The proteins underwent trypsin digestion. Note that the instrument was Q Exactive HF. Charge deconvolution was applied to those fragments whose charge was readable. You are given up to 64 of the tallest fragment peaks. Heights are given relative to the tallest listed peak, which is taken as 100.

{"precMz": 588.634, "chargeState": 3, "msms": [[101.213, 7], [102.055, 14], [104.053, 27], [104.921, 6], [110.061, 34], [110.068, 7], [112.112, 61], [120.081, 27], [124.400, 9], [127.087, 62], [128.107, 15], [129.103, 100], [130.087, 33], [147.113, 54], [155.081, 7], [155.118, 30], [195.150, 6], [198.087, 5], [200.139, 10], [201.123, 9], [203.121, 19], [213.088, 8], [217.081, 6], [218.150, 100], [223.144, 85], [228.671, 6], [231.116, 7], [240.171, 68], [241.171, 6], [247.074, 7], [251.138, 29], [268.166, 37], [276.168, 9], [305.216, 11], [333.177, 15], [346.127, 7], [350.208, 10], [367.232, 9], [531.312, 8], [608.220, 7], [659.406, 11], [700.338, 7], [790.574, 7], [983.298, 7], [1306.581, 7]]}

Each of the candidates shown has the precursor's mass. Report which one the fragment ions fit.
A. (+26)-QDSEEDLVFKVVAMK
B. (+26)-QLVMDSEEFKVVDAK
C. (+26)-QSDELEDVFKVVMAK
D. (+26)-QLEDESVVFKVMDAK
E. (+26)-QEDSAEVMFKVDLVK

B

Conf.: 85%
Ions assigned: immonium E at 102.055 | immonium M at 104.053 | immonium F at 120.081 | a1 at 127.087 | y1-H2O at 129.103 | y1-NH3 at 130.087 | y1 at 147.113 | b1 at 155.081 | y2-H2O at 200.139 | y2-NH3 at 201.123 | VM-CO internal at 203.121 | SE internal at 217.081 | y2 at 218.150 | VM internal at 231.116 | a2 at 240.171 | MD internal at 247.074 | b2-NH3 at 251.138 | b2 at 268.166 | FK internal at 276.168 | y3 at 333.177 | SEE internal at 346.127 | b3-NH3 at 350.208 | b3 at 367.232 | y5 at 531.312 | y6 at 659.406 | b6 at 700.338